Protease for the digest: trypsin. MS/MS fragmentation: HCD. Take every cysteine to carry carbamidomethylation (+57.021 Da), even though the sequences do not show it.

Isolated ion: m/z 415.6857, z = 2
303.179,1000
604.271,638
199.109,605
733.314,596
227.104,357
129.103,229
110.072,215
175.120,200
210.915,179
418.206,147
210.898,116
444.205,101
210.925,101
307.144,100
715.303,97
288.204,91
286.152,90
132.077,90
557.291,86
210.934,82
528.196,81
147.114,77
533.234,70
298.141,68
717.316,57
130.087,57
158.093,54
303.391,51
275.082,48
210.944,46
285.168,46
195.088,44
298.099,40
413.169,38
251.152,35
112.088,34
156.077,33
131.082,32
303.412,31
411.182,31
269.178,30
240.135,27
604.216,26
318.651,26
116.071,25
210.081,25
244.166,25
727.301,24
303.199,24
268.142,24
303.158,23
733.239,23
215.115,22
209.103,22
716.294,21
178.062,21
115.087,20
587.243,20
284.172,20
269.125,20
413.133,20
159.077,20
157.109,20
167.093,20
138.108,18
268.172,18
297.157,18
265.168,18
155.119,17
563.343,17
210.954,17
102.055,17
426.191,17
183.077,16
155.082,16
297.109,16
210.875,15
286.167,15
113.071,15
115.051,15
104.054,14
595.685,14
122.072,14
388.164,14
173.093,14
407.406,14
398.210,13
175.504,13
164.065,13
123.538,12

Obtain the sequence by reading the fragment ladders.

The precursor ion at m/z 415.6857 carries charge 2+, so its neutral mass is 829.357 Da.

y series, C-terminal residue first, counted from water plus a proton (19.018):
y1 175.120: +156.102 = R
y2 303.179: +128.059 = Q
y3 418.206: +115.027 = D
y4 533.234: +115.028 = D
y5 604.271: +71.037 = A
y6 733.314: +129.043 = E
Mass difference, last y ion to MH+: 97.05 = P

The b-ion series, read from the N-terminus, with a start of 1.007 (one proton):
b2 227.104: +226.097 = a gap that could be E + P
b3 298.141: +71.037 = A
b4 413.169: +115.028 = D
b5 528.196: +115.027 = D
Delta mass, final b ion to full peptide (MH+ minus water): 284.16 = a gap that could be Q + R

We match the spectrum to PEADDQR, calculated mass 829.357 Da.

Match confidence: 99%
Fragment matches: 303.179 [y2], 604.271 [y5], 199.109 [a2], 733.314 [y6], 227.104 [b2], 175.120 [y1], 418.206 [y3], 715.303 [y6-H2O], 286.152 [y2-NH3], 528.196 [b5], 533.234 [y4], 298.141 [b3], 158.093 [y1-NH3], 285.168 [y2-H2O], 413.169 [b4], 112.088 [immonium R-NH3], 716.294 [y6-NH3], 587.243 [y5-NH3], 157.109 [y1-H2O], 102.055 [immonium E]